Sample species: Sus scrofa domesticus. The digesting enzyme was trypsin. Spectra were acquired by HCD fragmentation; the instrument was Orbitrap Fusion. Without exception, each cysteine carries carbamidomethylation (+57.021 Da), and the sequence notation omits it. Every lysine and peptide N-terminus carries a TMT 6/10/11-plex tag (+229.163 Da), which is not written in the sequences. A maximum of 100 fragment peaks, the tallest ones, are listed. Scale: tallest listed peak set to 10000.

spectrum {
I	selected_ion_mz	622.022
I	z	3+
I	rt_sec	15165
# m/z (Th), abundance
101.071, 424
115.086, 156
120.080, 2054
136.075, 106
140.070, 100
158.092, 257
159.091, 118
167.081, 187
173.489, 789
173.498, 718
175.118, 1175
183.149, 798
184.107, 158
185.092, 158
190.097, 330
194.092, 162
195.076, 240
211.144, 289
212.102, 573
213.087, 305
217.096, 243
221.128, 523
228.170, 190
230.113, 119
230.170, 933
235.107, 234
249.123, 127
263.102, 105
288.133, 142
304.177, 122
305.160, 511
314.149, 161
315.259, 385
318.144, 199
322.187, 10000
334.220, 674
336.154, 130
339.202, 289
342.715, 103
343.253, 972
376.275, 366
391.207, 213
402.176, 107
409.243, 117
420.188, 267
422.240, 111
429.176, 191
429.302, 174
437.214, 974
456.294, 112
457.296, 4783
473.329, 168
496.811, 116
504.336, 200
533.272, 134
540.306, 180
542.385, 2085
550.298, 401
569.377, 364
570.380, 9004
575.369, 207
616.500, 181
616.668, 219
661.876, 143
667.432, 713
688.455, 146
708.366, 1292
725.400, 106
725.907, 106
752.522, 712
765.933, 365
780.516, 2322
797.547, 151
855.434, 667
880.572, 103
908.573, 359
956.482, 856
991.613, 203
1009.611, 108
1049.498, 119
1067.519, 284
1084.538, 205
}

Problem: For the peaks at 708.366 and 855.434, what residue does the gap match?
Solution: The interval measures 147.068 and matches phenylalanine (F), residue mass 147.068.

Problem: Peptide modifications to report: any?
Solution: Yes, modified as follows: deamidation on N12.

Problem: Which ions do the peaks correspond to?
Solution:
mz,ion
175.118,y1 +R
322.187,y2 +F
437.214,y3 +N[+0.9840]
550.298,y4 +L
708.366,y6 +SA
855.434,y7 +F
956.482,y8 +T
1084.538,y9 +Q
343.253,b1 +I
457.296,b2 +N
570.380,b3 +L
667.432,b4 +P
780.516,b5 +I
908.573,b6 +Q
158.092,y1-NH3
304.177,y2-H2O
305.160,y2-NH3
420.188,y3-NH3
533.272,y4-NH3
1067.519,y9-NH3
991.613,b7-H2O
315.259,a1
429.302,a2
542.385,a3
752.522,a5
183.149,internal LP-CO
211.144,internal LP
212.102,internal QT-H2O
217.096,internal FS-H2O
221.128,internal TF-CO
230.113,internal QT
235.107,internal FS
249.123,internal TF
263.102,internal N[+0.9840]F
318.144,internal TFS-H2O
336.154,internal TFS
339.202,internal PIQ
101.071,imm. Q
120.080,imm. F
230.170,whole tag

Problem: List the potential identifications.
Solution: INLPIQTFSALN[+0.9840]FR 0.99

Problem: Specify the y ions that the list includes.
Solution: y1, y2, y3, y4, y6, y7, y8 and y9.

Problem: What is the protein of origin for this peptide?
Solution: Desmin (DES, P02540), residues 417 to 430; the same sequence is also encoded elsewhere (other genes: 1).